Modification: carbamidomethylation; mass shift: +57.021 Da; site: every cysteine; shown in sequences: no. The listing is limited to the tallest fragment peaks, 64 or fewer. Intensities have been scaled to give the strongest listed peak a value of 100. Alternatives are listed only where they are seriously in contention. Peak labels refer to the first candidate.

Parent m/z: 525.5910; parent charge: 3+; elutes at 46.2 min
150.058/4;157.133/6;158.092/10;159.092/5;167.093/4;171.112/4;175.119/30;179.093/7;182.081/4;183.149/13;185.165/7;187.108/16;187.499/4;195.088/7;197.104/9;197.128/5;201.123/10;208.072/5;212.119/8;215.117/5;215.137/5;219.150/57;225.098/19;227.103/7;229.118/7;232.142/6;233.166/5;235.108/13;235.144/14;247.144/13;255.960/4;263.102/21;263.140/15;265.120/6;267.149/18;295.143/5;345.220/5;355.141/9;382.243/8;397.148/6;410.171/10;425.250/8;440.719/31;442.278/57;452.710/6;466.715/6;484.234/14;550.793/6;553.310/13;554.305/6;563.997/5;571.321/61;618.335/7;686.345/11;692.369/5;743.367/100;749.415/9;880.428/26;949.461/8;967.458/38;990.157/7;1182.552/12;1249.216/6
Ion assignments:
y7+: 743.367
y5+: 571.321
a2+: 219.150
y4+: 442.278
y9+: 967.458
y8++: 440.719
y1+: 175.119
y8+: 880.428
int FD: 263.102
int SH: 225.098
int FF-CO: 267.149
int VS: 187.108
y9++: 484.234
int FD-CO: 235.108
b2+: 247.144
y5-H2O+: 553.310
y6+: 686.345
int FFD: 410.171
y1-NH3+: 158.092
int SH-CO: 197.104
y4-NH3+: 425.250
int EP: 227.103
int HG: 195.088
int SHGD: 397.148
y2+: 232.142
int FF: 295.143
y2-NH3+: 215.117
int LG: 171.112
int HG-CO: 167.093
Proposed sequence: VFFDVSHGDEPLGR, probability 99%
Modified residues: none | Formula: C71H103N19O22 | Monoisotopic mass: 1573.7525 Da | Precursor mass error: -0.8 ppm | Intensity explained: 72% | Bonds covered: 9 of 13 | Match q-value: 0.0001 | Protein's organism: Madurella mycetomatis | Neutral mass: 1573.751 Da

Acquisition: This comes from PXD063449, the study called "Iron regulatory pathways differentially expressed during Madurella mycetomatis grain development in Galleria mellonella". organism=Madurella mycetomatis. Mycelia grown 7 days in iron-deplete medium, ground in liquid nitrogen, SDS lysis, FASP tryptic digest; 250 ng peptides on Dionex RSLCnano with Q Exactive, 2 h 13 min gradient, Top15 DDA; Proteome Discoverer search. Sample details: strain: MM55; material: mycelia; treatment: iron limitation; time: 7 days; medium: iron-deplete yeast nitrogen base with glucose and glutamine, pH 6.5; extract: SDS lysate, FASP tryptic digest. Digestion was done with trypsin. Fragment spectra were generated by HCD and measured on Q Exactive.